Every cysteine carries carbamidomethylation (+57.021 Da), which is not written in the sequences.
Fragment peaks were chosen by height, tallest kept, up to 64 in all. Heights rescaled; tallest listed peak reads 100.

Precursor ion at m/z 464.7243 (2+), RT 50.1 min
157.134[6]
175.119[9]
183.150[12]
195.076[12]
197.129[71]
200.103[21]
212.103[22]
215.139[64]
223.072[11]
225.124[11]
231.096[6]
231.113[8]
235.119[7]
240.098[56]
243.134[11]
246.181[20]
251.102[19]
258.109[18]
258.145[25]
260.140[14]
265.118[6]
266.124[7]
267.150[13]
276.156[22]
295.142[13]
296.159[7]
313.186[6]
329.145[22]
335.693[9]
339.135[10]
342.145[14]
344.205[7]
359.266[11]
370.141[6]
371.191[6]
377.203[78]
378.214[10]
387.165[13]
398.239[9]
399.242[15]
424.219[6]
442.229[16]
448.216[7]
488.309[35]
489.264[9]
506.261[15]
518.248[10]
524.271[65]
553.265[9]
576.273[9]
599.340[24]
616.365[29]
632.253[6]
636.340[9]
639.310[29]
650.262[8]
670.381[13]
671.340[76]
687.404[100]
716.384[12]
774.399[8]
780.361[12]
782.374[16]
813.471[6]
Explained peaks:
276.16	y2
377.20	y3
524.27	y4
671.34	y5
258.11	b2
258.15	y2-18
506.26	y4-18
782.37	y6-17
240.10	b2-18
387.17	b3-18
Peptide: EQFFTEK
Confidence: very strong, 99%
Modified residues: none
Cleavages seen: 4 of 6
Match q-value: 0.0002
Observed mass: 927.434 Da
Further peaks fit a co-eluting peptide: EIAQEIVK, charge 2, m/z 465.27; its peaks: b2 243.13, y2 246.18, y3 359.27, b4 442.23, y4 488.31, y5 616.37, y6 687.40

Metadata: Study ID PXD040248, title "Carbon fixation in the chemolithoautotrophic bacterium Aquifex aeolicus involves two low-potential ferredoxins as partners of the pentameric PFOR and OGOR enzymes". Sample source (organism): Aquifex aeolicus. The sample: strain: VF5; material: cells; medium: SME mineral medium with thiosulfate under H2/CO2; time: late exponential phase; extract: total protein extract (5% SDS), S-Trap digestion. The proteins were cleaved with trypsin. Instrument: Q Exactive; fragmentation: HCD.